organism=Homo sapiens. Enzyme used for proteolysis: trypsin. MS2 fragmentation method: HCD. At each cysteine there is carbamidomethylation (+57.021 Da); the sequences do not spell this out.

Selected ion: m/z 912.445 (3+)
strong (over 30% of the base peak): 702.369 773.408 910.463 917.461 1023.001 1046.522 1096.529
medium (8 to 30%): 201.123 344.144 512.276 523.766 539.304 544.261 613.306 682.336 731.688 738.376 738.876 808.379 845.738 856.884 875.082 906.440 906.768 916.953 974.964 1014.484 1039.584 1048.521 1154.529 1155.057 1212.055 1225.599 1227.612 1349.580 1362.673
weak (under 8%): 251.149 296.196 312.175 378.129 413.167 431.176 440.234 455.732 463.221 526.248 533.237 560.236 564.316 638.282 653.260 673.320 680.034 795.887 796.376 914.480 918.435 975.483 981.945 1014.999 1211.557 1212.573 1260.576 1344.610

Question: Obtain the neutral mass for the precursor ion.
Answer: The calculation (m/z − 1.00728) × 3 returns 2734.313 Da.

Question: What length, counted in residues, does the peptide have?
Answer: The peptide is 23 residues long.

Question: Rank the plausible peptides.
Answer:
1. LSLDDFPDNKDIHSDLHAYVQHR	0.99

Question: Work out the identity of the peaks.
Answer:
201.123 b(2)
251.149 int(IH)
296.196 b(3)-H2O
312.175 y(2)
344.144 int(LDD)
378.129 int(DDF)
431.176 int(SLDD)
440.234 y(3)
455.732 y(7)++
512.276 y(8)++
526.248 b(5)-H2O
539.304 y(4)
544.261 b(5)
613.306 y(10)++
673.320 b(6)-H2O
702.369 y(5)
738.376 y(12)++
738.876 y(12)++ iso1
773.408 y(6)
795.887 y(13)++
845.738 y(21)+++
856.884 b(15)++
906.440 precursor-H2O+++
906.768 precursor-NH3+++
910.463 y(7)
916.953 y(15)++
917.461 y(15)++ iso1
981.945 b(17)++
1014.484 y(17)-NH3++
1023.001 y(17)++
1096.529 y(18)++
1211.557 y(20)++
1212.055 y(20)++ iso1
1212.573 b(21)++
1225.599 y(10)
1260.576 b(11)
1362.673 y(11)